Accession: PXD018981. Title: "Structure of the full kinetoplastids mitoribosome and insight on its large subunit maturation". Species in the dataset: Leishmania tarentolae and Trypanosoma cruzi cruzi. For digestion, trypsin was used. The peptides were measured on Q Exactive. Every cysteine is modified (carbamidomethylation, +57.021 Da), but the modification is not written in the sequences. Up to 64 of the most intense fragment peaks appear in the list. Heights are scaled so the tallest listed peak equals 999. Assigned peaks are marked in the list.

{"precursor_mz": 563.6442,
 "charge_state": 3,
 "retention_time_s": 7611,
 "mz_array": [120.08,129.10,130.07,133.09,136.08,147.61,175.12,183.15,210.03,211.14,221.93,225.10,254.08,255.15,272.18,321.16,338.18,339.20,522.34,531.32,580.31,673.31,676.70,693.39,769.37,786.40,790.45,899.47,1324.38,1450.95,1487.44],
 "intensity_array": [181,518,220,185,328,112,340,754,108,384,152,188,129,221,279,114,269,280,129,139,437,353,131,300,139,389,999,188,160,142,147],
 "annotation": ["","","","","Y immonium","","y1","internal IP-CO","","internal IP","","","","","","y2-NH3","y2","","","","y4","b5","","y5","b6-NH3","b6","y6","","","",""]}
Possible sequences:
- QCLRDIIPIIEYR 99%
PTMs: only the fixed ones
Calculated monoisotopic mass: 1687.9080 Da
Mass error: +1.7 ppm
Share of listed intensity explained: 57%
Bonds covered: 7 of 12
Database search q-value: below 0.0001
Protein's organism: Leishmania tarentolae
Order taken from the database: Q1-D5, I10-E11